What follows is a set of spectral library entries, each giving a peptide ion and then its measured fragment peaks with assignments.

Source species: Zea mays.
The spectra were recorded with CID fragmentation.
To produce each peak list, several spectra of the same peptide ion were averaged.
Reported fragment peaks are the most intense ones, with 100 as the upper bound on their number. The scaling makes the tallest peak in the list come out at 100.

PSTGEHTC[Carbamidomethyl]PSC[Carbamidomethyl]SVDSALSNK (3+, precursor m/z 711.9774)
mz 527.710; h 28.39; ann b10(2+)
mz 528.207; h 35.71; ann b10(2+) iso1
mz 610.255; h 32.22
mz 619.334; h 35.19; ann y6
mz 632.786; h 61.87; ann y12(2+)
mz 642.237; h 43.76; ann b12-H2O(2+)
mz 651.235; h 32.31; ann b12(2+)
mz 700.776; h 28.01; ann b13(2+)
mz 705.958; h 58.15; ann p-H2O(3+)
mz 710.297; h 21.12; ann b7
mz 734.358; h 100.00; ann y7
mz 758.282; h 37.27; ann b14(2+)
mz 833.424; h 38.67; ann y8
mz 871.328; h 32.81
mz 920.456; h 59.45; ann y9
mz 975.412; h 46.36; ann y18(2+)
mz 1010.918; h 19.64
mz 1018.924; h 40.80; ann y19(2+)
mz 1080.487; h 25.96; ann y10
mz 1167.512; h 17.51; ann y11
Probability correct: 0.99